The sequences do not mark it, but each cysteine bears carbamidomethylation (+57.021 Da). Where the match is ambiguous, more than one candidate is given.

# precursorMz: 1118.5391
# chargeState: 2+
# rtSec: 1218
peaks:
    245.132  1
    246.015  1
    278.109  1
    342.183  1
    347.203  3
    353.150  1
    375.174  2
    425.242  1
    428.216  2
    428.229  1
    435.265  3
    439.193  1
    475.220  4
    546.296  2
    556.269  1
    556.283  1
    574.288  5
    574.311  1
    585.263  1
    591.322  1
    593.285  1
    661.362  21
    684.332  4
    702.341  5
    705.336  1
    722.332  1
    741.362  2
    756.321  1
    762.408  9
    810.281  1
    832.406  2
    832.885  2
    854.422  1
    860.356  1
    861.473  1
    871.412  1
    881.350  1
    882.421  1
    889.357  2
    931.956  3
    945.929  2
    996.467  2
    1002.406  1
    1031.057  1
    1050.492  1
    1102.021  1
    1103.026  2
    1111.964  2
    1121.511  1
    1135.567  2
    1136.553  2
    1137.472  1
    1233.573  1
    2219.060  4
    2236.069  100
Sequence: MLETVQGEGGVNCVTPEFLR (0.99)
Theoretical neutral mass: 2235.0664 Da
Mass error: -1.2 ppm
Matched intensity: 75%
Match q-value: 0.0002
Source protein: Acetylornithine and succinylornithine aminotransferase (Amuc_0872, B2UQH0)
Protein positions: 190-209
Species: Akkermansia muciniphila
Measured neutral mass: 2235.064 Da
Peptide ends: one end was not made by the enzyme
Order taken from the database: M1-L2, G7-V11, N12-C13, P16-E17, F18-R20
Marked peaks: 2236.07 (precursor) | 661.36 (y5) | 762.41 (y6) | 702.34 (b6) | 574.29 (b5) | 684.33 (b6-H2O) | 475.22 (b4) | 435.27 (y3) | 931.96 (y17++) | 741.36 (b7-H2O) | 996.47 (y18++) | 546.30 (y4-H2O) | 1135.57 (y9) | 861.47 (y7) | 556.28 (b5-H2O) | 245.13 (b2)

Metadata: Sample species: Akkermansia muciniphila ATCC BAA-835. Experimental condition: strain: ATCC BAA-835; treatment: monoculture; medium: BHI base medium; material: cell pellet; time: 24 h. Protein digestion was performed with trypsin. Run on timsTOF Pro.